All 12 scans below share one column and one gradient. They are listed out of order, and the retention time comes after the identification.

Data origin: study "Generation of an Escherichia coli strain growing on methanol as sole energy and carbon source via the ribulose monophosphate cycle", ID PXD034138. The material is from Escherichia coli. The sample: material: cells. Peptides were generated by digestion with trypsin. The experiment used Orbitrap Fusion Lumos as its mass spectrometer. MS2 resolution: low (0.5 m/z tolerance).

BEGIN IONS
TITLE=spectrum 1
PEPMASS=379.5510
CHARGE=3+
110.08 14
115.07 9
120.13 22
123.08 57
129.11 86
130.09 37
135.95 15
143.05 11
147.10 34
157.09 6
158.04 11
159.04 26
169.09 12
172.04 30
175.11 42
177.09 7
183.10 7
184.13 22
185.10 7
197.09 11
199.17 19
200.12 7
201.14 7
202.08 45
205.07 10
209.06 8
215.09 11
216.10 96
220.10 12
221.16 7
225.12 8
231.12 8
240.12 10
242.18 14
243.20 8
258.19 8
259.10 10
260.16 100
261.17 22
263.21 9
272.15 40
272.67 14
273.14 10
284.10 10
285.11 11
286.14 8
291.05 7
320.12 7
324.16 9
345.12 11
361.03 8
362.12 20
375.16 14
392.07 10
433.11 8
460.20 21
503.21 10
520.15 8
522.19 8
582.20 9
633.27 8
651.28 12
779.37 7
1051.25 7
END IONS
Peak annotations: 120.13 [Imm-F], 123.08 [b2²⁺], 129.11 [y1-H2O], 147.10 [y1], 242.18 [y2-H2O], 260.16 [y2], 375.16 [y3], 503.21 [y8²⁺], 522.19 [y4], 633.27 [y5-H2O], 651.28 [y5], 779.37 [y6]
Likeliest peptide: MLLKEFDLK
Estimated probability: 0.99
RT (min): 96.9

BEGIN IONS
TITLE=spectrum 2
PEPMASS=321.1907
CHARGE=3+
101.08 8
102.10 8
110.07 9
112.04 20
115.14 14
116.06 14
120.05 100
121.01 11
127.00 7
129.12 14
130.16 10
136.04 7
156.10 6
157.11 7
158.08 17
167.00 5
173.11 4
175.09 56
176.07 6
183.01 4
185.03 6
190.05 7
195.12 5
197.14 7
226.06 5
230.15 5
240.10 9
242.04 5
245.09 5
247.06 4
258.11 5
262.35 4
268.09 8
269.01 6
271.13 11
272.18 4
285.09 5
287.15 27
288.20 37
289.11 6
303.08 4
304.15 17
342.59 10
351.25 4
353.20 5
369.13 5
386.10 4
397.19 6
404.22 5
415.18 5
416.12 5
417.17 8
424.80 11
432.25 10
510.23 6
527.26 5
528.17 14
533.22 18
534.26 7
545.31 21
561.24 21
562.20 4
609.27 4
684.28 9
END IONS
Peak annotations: 120.05 [Imm-F], 157.11 [y1-H2O], 158.08 [y1-NH3], 175.09 [y1], 271.13 [y2-NH3], 288.20 [y2], 351.25 [y5²⁺], 417.17 [y3 or b3], 424.80 [y6²⁺], 545.31 [y4 or b4]
Likeliest peptide: LFRQELR
Estimated probability: 0.99
RT (min): 37.4

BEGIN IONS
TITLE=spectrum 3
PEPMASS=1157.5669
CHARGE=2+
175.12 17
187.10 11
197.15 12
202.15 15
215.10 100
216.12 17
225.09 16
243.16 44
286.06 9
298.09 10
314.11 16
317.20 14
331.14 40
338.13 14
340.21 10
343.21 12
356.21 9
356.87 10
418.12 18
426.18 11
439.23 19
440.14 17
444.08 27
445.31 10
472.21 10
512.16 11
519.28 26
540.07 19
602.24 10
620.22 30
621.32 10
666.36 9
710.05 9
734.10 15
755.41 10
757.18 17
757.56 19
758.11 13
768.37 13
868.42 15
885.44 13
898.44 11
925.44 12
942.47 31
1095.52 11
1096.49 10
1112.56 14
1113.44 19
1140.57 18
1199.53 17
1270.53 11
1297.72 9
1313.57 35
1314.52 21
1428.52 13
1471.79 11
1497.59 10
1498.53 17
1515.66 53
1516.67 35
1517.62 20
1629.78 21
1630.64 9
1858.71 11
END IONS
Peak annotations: 175.12 [y1], 215.10 [a2], 225.09 [b2-H2O], 243.16 [b2], 317.20 [y3], 338.13 [b3-H2O], 356.21 [b3], 418.12 [y4], 439.23 [b4-H2O], 519.28 [y5], 602.24 [y6-H2O], 620.22 [y6], 621.32 [y6 M+1], 868.42 [b8-H2O or y8-NH3], 885.44 [y8], 898.44 [b17²⁺], 925.44 [y9-NH3], 942.47 [y9], 1095.52 [y11-NH3], 1112.56 [y11], 1199.53 [y12], 1313.57 [y13], 1314.52 [y13 M+1], 1428.52 [y14], 1515.66 [y15], 1516.67 [y15 M+1]
Likeliest peptide: EILTNDISDNSGLGQHTTTAAR
Estimated probability: 0.95
RT (min): 73.0

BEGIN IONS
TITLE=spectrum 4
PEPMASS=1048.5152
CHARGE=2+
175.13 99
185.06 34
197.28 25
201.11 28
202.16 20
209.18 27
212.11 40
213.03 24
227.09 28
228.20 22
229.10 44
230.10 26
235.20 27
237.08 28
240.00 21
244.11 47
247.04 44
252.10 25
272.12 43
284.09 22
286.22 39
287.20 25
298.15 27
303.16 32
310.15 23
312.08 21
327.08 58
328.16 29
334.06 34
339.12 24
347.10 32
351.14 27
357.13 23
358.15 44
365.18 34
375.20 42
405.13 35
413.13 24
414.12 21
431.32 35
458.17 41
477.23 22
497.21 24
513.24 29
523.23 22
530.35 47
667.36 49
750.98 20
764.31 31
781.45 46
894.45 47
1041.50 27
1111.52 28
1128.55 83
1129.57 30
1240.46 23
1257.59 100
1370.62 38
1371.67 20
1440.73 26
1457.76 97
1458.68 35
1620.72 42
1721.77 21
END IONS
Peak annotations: 175.13 [y1], 229.10 [b2-H2O], 247.04 [b2], 303.16 [y2], 347.10 [a3], 357.13 [b3-H2O], 358.15 [b3-NH3], 375.20 [b3], 431.32 [y3], 458.17 [b4-H2O], 513.24 [y4-NH3], 530.35 [y4], 667.36 [y5], 781.45 [y6], 894.45 [y7], 1041.50 [y8], 1111.52 [y9-NH3], 1128.55 [y9], 1129.57 [y9 M+1], 1257.59 [y10], 1370.62 [y11], 1371.67 [y11 M+1], 1440.73 [y12-NH3], 1457.76 [y12], 1458.68 [y12 M+1], 1620.72 [y13], 1721.77 [y14]
Likeliest peptide: MDQTYSLESFLNHVQKR
Estimated probability: 0.99
RT (min): 118.1

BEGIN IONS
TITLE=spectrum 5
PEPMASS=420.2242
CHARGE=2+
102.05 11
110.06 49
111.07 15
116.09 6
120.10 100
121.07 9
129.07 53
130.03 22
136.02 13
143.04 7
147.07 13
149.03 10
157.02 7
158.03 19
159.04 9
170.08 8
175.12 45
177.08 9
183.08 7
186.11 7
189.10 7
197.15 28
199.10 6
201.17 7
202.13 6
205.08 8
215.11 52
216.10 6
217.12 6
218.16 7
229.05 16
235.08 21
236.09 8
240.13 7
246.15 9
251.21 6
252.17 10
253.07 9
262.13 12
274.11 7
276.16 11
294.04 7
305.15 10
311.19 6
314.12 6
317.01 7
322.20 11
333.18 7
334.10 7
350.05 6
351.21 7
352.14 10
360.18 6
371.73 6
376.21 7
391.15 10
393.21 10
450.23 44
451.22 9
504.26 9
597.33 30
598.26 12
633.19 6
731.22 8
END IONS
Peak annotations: 102.05 [a1], 120.10 [Imm-F], 157.02 [y1-H2O], 158.03 [y1-NH3], 175.12 [y1], 215.11 [a2], 229.05 [y2-NH3], 246.15 [y2], 376.21 [y3-NH3], 393.21 [y3], 450.23 [y4], 451.22 [y4 M+1], 597.33 [y5], 598.26 [y5 M+1]
Likeliest peptide: EIFGFAR
Estimated probability: 0.99
RT (min): 89.5

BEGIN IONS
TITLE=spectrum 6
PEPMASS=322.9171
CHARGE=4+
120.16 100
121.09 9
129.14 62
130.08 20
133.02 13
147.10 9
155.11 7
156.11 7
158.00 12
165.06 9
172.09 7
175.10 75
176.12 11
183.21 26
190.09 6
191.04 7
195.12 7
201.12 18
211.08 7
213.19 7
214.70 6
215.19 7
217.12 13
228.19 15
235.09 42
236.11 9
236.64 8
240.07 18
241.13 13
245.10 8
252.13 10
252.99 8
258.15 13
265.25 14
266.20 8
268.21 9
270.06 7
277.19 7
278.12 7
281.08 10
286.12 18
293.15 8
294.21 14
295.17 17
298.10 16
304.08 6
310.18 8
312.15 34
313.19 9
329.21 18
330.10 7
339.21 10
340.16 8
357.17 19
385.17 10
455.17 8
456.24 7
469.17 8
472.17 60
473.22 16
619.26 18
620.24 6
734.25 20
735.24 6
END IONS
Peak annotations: 120.16 [Imm-F], 175.10 [y1], 211.08 [b2-NH3], 228.19 [b2], 236.64 [y3²⁺], 295.17 [y2-NH3], 310.18 [y4²⁺], 312.15 [y2], 329.21 [a3], 339.21 [b3-H2O], 357.17 [b3], 455.17 [y3-NH3], 472.17 [y3], 473.22 [y3 M+1], 619.26 [y4], 620.24 [y4 M+1], 734.25 [y5], 735.24 [y5 M+1]
Likeliest peptide: VKEVVDFC(+57.02)HR
Estimated probability: 0.99
RT (min): 42.4

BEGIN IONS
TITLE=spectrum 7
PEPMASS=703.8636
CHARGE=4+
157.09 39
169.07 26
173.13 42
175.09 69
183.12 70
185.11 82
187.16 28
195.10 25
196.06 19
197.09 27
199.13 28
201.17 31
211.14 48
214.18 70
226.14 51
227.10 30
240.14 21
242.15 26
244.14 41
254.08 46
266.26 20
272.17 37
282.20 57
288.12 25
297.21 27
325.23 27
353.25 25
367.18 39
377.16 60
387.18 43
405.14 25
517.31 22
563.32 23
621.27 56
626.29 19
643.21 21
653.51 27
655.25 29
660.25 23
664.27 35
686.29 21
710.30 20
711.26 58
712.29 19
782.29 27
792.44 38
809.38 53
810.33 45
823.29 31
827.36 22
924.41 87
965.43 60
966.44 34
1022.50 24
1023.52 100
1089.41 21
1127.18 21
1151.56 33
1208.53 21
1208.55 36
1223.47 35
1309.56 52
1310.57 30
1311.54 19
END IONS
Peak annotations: 157.09 [y1-H2O], 175.09 [y1], 214.18 [a2], 242.15 [b2], 282.20 [y5²⁺], 377.16 [a3], 387.18 [y3-H2O or b3-H2O], 405.14 [b3 or y3], 563.32 [y5], 655.25 [y12²⁺], 664.27 [y6], 710.30 [b6-H2O], 792.44 [y7], 809.38 [b7-H2O], 827.36 [b7], 924.41 [b8], 1022.50 [y9], 1151.56 [y10], 1208.55 [y11], 1309.56 [y12], 1310.57 [y12 M+1]
Likeliest peptide: QIYEHGVPQAPLAVTGETEKTGTMVR
Estimated probability: 0.99
RT (min): 87.9

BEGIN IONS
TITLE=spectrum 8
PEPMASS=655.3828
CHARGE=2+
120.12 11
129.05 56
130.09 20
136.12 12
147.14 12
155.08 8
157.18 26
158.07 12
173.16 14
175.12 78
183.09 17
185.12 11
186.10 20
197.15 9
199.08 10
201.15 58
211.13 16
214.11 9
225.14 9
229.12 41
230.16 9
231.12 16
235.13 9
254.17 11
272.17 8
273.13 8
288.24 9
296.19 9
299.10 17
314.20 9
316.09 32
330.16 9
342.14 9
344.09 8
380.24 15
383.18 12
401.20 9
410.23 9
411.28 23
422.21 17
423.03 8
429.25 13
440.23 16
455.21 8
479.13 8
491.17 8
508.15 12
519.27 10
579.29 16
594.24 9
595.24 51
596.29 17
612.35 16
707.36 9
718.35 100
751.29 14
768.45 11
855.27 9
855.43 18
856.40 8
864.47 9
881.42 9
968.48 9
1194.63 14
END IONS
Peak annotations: 175.12 [y1], 201.15 [a2], 211.13 [b2-H2O], 229.12 [b2], 316.09 [b3], 401.20 [a4], 429.25 [b4], 579.29 [y5-NH3], 595.24 [b6-H2O], 596.29 [y5], 768.45 [y7], 864.47 [y8-NH3], 881.42 [y8], 1194.63 [y11]
Likeliest peptide: DLSIIATPPARR
Estimated probability: 0.99
RT (min): 77.2

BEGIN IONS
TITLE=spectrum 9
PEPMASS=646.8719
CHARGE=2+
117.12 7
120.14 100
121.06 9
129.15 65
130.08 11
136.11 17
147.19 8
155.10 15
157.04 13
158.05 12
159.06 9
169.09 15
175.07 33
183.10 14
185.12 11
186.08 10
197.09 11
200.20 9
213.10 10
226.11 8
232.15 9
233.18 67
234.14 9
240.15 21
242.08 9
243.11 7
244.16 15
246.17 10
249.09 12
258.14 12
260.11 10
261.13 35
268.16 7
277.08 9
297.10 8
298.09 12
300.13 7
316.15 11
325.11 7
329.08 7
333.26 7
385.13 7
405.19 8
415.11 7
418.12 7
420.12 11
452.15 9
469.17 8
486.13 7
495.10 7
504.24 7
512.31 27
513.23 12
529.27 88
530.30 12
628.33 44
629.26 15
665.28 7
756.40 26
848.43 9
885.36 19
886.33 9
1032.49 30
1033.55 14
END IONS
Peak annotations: 157.04 [y1-H2O], 175.07 [y1], 233.18 [a2], 258.14 [y2-H2O], 261.13 [b2], 316.15 [y3-NH3], 415.11 [y4-NH3], 529.27 [y5], 530.30 [y5 M+1], 628.33 [y6], 629.26 [y6 M+1], 665.28 [b5], 756.40 [y7], 885.36 [y8], 886.33 [y8 M+1], 1032.49 [y9], 1033.55 [y9 M+1]
Likeliest peptide: FLFEKVPVGTR
Estimated probability: 0.99
RT (min): 92.7

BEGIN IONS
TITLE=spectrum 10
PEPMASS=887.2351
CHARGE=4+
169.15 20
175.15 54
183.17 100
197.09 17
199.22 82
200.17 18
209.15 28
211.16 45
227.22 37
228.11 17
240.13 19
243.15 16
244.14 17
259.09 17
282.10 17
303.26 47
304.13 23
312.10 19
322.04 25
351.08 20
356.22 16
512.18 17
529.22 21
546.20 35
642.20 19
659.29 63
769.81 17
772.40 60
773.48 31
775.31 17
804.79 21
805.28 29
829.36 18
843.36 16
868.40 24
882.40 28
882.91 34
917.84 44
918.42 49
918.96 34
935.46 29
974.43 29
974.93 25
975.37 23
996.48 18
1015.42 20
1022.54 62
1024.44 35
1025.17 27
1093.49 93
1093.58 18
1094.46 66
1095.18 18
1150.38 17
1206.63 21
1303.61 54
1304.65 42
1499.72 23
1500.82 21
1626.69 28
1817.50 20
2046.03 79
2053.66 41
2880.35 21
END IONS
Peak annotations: 175.15 [y1], 199.22 [a2], 209.15 [b2-H2O], 227.22 [b2], 243.15 [b4²⁺], 303.26 [y2], 356.22 [b3], 512.18 [y8²⁺], 529.22 [y4-NH3], 546.20 [y4], 642.20 [y5-NH3], 659.29 [y5], 772.40 [y6], 773.48 [y6 M+1], 868.40 [y23-H2O³⁺ or y23-NH3³⁺], 882.40 [b15²⁺], 917.84 [b16²⁺], 935.46 [y7], 974.43 [b17²⁺], 1022.54 [y8], 1024.44 [b18²⁺], 1093.49 [y9], 1206.63 [y10], 1303.61 [y11], 1304.65 [y11 M+1], 1499.72 [y13 or a13], 1626.69 [b14]
Likeliest peptide: LIEEEALKENTQEVHAIVPVPIASYLLNEKR
Estimated probability: 0.99
RT (min): 127.5

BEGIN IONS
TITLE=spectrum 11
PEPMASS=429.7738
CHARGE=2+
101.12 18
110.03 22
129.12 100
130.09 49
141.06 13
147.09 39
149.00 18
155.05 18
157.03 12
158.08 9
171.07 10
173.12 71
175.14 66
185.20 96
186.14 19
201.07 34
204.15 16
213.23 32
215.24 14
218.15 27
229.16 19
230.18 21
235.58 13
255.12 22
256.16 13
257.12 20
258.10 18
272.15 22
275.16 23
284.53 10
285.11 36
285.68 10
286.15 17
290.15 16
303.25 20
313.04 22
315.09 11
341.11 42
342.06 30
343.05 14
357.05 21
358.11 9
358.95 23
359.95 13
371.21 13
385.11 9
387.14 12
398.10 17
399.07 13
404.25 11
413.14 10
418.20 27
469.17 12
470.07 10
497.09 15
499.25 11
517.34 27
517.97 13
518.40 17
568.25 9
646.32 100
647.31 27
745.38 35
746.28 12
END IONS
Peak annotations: 157.03 [y1-H2O], 175.14 [y1], 185.20 [a2], 213.23 [b2], 285.11 [y2-H2O], 303.25 [y2], 404.25 [y3], 517.34 [y4], 646.32 [y5], 647.31 [y5 M+1], 745.38 [y6], 746.28 [y6 M+1]
Likeliest peptide: IVELTKR
Estimated probability: 0.99
RT (min): 27.1

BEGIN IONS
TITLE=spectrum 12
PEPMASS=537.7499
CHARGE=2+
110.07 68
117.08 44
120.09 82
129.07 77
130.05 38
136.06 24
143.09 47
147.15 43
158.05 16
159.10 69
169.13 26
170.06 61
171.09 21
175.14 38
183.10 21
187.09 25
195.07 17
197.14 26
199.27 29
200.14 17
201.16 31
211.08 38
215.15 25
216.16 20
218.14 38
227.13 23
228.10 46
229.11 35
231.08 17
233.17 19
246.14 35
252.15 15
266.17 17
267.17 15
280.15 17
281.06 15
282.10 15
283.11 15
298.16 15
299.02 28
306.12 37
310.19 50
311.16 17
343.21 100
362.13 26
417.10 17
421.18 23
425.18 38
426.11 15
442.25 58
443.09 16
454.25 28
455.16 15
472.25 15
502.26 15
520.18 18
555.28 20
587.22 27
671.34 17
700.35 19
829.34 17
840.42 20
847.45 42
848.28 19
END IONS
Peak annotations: 120.09 [Imm-F], 129.07 [y1-H2O], 136.06 [Imm-Y], 147.15 [y1], 218.14 [a2], 228.10 [b2-H2O], 246.14 [b2], 310.19 [y2], 425.18 [y3], 426.11 [y3 M+1], 671.34 [y5], 829.34 [y7]
Likeliest peptide: NMSAFVDYK
Estimated probability: 0.99
RT (min): 74.6